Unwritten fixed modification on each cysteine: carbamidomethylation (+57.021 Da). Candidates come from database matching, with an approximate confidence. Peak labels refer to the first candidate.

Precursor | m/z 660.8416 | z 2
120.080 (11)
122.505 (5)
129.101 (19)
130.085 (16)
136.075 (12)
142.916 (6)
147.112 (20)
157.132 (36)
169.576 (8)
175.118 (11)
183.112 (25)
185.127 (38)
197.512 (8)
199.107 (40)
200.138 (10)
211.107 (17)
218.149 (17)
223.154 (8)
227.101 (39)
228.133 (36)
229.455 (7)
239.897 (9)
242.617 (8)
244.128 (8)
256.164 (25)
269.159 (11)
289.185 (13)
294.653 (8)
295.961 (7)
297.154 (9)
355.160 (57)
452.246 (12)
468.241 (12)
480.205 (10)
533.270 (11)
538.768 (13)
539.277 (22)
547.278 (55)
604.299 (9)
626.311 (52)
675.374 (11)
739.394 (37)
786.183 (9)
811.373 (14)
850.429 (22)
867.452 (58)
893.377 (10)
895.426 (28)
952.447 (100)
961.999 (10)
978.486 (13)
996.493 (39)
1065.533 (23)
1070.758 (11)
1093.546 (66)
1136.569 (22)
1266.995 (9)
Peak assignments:
- y1+, 147.112
- y2+, 218.149
- y3+, 289.185
- y4+, 452.246
- y5+, 539.277
- y6+, 626.311
- y7+, 739.394
- y8+, 867.452
- y9+, 996.493
- y10+, 1093.546
- y10++, 547.278
- y11++, 604.299
- b2+, 228.133
- y1-H2O+, 129.101
- y1-NH3+, 130.085
- y8-NH3+, 850.429
- y9-H2O+, 978.486
- y10-NH3++, 538.768
- b2-NH3+, 211.107
- a2+, 200.138
- int(PE-CO), 199.107
- int(PE), 227.101
- int(PEQ), 355.160
- int(PEQL), 468.241
- Imm-Y, 136.075
Interpretation: INPEQLSSYAAK
Confidence in the match: 0.99
Alternative assignments: nothing close
Mods: none
Chemical formula: C58H93N15O20
Monoisotopic mass: 1319.6721 Da
Error: -2.6 ppm
Observed mass: 1319.669 Da
Peptide ends: one end was not made by the enzyme
Order not shown by the fragments: none

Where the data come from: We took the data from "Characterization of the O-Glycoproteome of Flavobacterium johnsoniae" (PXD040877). The biological source of the sample is Flavobacterium johnsoniae UW101. Conditions of this sample: strain: UW101; material: soluble fraction; extract: SDS-PAGE gel bands, trypsin digest. Peptides were produced with trypsin as the protease. Instrument = Orbitrap Fusion Lumos.